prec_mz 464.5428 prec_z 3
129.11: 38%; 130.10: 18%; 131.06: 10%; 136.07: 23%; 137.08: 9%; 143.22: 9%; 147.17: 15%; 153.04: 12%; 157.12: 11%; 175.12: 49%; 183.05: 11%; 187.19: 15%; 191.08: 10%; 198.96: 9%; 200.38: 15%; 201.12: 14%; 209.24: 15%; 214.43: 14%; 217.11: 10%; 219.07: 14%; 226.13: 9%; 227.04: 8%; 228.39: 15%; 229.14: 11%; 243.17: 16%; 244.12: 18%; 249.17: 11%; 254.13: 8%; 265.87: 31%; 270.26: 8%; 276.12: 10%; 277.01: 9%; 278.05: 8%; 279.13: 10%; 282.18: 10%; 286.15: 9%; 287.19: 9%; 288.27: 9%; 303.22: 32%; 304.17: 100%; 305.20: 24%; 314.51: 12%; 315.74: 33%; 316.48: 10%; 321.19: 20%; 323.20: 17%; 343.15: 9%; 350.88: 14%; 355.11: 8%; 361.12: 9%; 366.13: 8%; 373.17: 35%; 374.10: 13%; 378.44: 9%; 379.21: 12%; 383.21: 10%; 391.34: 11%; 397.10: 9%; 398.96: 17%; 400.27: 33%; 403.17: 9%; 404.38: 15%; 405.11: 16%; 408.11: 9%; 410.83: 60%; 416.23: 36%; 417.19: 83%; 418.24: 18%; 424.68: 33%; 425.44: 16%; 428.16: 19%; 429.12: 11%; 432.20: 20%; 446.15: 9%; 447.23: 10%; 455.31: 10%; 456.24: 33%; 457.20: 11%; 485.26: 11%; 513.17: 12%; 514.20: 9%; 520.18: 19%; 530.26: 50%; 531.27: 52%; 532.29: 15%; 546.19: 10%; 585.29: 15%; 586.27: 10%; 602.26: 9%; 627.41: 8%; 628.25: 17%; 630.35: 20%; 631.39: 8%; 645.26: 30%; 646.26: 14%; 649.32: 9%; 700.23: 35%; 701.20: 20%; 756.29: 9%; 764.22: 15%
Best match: RFS[Phospho]M[Oxidation]EDLNKR - confident, 99%
Modified residues: phosphorylation on S3 and oxidation on M4
Intensity explained: 30%
Taxon: Rattus norvegicus
Peak labels:
ion	m/z
b2	304.17
y3	417.19
y4	530.26
y1	175.12
a1	129.11
b3-98	373.17
y2	303.22
y4(2+)	265.87
y5	645.26
b4-98	520.18
y3 isotope	418.24
y5(2+)	323.20
y5 isotope	646.26
y1-18	157.12
a2	276.12
b2-18 or y2-17	286.15

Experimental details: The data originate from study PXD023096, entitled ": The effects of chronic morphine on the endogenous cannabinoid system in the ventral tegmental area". The sample under study is from Rattus norvegicus. Conditions of this sample: strain: Sprague Dawley; material: ventral tegmental area tissue; extract: RIPA lysate, SDS-PAGE in-gel trypsin digest. Mass spectrometer used: Orbitrap Fusion Lumos. Low-resolution MS/MS; allow 0.5 m/z on fragment masses.